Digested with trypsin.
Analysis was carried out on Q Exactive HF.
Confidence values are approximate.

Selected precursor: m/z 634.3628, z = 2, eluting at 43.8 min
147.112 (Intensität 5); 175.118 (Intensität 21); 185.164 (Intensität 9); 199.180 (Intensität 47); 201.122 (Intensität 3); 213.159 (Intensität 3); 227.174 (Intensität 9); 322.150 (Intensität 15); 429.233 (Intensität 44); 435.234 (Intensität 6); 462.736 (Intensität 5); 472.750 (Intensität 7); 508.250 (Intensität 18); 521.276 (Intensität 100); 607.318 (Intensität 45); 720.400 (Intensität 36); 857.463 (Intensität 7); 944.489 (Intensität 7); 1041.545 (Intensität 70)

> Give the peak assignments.
175.118 y1 +R, 508.250 y4 +FGE, 607.318 y5 +V, 720.400 y6 +I, 857.463 y7 +H, 429.233 y7++, 944.489 y8 +S, 472.750 y8++, 1041.545 y9 +P, 521.276 y9++, 227.174 b2 +LI, 199.180 a2, 185.164 int. IV-CO, 213.159 int. IV, 322.150 int. PSH, 435.234 int. IPSH

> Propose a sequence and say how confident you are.
LIPSHIVFGER (prob. 99%)